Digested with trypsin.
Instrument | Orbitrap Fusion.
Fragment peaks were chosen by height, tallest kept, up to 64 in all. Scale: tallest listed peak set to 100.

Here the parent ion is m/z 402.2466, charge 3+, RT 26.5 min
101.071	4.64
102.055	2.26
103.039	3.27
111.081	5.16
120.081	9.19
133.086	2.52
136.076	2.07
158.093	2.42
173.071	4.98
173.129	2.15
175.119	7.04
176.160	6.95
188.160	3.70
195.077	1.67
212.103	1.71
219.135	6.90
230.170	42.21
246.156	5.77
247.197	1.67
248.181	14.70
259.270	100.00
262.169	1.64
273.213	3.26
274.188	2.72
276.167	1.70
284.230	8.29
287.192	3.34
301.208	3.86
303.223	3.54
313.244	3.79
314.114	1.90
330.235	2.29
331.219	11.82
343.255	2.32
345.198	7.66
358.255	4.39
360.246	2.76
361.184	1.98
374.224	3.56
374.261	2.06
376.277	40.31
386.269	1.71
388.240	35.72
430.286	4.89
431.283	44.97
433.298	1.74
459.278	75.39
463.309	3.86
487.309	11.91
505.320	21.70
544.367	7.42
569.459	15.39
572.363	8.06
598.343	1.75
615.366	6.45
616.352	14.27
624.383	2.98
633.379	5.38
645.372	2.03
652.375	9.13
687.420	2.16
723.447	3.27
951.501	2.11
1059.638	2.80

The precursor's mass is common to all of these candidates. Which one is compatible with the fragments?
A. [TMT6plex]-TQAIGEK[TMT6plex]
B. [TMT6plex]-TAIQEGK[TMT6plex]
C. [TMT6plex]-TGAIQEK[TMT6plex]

Which one? C, [TMT6plex]-TGAIQEK[TMT6plex]. Tally of matched b and y ions: 4 for A, 3 for B and 7 for C.

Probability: 99%
Marked peaks:
mz,ion
101.07,imm. Q
102.06,imm. E
230.17,cleaved tag
303.22,a1
331.22,b1
360.25,a2
376.28,y1
388.24,b2
431.28,a3
459.28,b3
487.31,y2-H2O
505.32,y2
544.37,a4
572.36,b4
615.37,y3-H2O
616.35,y3-NH3
633.38,y3